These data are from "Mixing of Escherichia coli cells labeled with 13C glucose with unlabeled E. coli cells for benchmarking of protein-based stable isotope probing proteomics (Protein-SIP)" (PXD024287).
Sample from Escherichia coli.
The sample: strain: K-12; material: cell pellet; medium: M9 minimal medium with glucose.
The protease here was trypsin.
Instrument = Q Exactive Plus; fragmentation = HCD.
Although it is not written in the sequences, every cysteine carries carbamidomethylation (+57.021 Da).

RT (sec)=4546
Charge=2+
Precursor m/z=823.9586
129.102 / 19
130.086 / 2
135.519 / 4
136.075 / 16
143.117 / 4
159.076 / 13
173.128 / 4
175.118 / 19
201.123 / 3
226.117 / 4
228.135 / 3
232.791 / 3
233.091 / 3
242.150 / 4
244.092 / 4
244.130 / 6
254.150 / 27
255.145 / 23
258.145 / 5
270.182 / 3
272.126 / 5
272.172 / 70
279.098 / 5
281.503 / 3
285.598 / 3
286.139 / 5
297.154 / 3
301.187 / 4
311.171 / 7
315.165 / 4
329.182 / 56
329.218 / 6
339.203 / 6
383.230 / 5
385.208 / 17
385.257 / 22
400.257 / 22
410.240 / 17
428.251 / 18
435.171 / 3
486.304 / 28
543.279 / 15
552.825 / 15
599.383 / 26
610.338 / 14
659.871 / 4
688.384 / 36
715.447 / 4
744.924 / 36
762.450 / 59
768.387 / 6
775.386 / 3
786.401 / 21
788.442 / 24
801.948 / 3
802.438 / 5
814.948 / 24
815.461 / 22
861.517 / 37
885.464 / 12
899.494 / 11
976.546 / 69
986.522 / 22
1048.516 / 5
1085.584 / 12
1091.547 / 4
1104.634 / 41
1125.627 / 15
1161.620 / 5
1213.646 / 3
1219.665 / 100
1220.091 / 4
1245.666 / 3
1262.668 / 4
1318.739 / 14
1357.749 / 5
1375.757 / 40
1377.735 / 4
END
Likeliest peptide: ASLGVDKDVYLTIPR
Probability correct: 99%
PTMs: none; Precursor mass error: -0.8 ppm; Matched intensity: 83%; Cleavages seen: 13 of 14; Source protein: D-alanyl-D-alanine carboxypeptidase DacA (dacA, P0AEB4); Residues: 317-331; Precursor neutral mass: 1645.903 Da
Fragment assignments: 175.118 -> y1, 272.172 -> y2, 385.257 -> y3, 486.304 -> y4, 599.383 -> y5, 762.450 -> y6, 861.517 -> y7, 976.546 -> y8, 1104.634 -> y9, 552.825 -> y9++, 1219.665 -> y10, 610.338 -> y10++, 1318.739 -> y11, 659.871 -> y11++, 744.924 -> y13++, 788.442 -> y14++, 159.076 -> b2, 329.182 -> b4, 428.251 -> b5, 543.279 -> b6, 786.401 -> b8, 885.464 -> b9, 1048.516 -> b10, 1161.620 -> b11, 1262.668 -> b12, 1375.757 -> b13, 688.384 -> b13++, 255.145 -> y2-NH3, 254.150 -> b3-H2O, 311.171 -> b4-H2O, 410.240 -> b5-H2O, 768.387 -> b8-H2O, 1357.749 -> b13-H2O, 301.187 -> a4, 400.257 -> a5, 814.948 -> precursor-H2O++, 173.128 -> internal SL-CO, 201.123 -> internal SL, 244.130 -> internal DK, 258.145 -> internal SLG, 270.182 -> internal LGV, 272.126 -> internal GVD, 385.208 -> internal LGVD, 136.075 -> imm. Y